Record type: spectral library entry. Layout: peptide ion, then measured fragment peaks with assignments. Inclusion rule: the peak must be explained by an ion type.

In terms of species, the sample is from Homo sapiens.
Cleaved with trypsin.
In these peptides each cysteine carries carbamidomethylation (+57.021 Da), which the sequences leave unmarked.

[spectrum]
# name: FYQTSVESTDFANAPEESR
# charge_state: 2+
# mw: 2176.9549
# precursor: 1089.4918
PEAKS
391.195   30 = y3,
439.194   70 = b3,
520.236   42 = y4,
609.262   34 = b5-H2O,
617.287   514 = y5,
627.286   73 = b5,
688.325   126 = y6,
708.333   84 = b6-H2O,
726.350   139 = b6,
767.357   29 = y14-H2O^2,
802.371   55 = y7,
838.359   28 = b7-NH3,
855.384   41 = b7,
873.396   43 = y8,
1020.467   86 = y9,
1135.509   58 = y10,
1323.585   113 = y12,
1376.601   64 = b12,
2177.963   999 = parent
Probability correct: 0.99